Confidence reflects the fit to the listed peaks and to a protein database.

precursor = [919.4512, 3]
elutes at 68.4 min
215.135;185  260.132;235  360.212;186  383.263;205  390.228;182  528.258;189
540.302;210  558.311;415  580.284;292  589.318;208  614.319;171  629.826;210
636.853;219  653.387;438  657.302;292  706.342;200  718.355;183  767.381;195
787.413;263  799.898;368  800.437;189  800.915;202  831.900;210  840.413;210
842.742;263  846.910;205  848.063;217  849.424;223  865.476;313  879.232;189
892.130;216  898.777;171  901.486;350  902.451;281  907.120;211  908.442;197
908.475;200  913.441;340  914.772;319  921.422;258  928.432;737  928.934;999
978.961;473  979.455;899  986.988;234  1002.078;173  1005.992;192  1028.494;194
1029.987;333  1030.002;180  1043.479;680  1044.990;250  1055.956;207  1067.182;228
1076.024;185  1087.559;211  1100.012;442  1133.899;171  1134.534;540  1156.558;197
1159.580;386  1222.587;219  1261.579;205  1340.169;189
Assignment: TLTEILETPATAQQEVDHATDMVSR
ID confidence: 0.60
Alternative assignments: something else (0.40)
Observed mass: 2755.332 Da
Fragment annotation: 540.302 (b5-H2O) | 558.311 (b5) | 653.387 (b6-H2O) | 800.437 (b7) | 901.486 (b8) | 913.441 (prec-H2O³⁺) | 928.432 (y17²⁺) | 928.934 (y17²⁺ 13C) | 978.961 (y18²⁺) | 979.455 (y18²⁺ 13C) | 1043.479 (y19²⁺) | 1100.012 (y20²⁺) | 1156.558 (y21²⁺)

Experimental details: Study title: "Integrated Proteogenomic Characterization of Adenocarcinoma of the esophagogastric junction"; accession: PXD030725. The sample originates from Homo sapiens. The proteins had been digested by trypsin. The mass spectrometer used for acquisition was autoflex.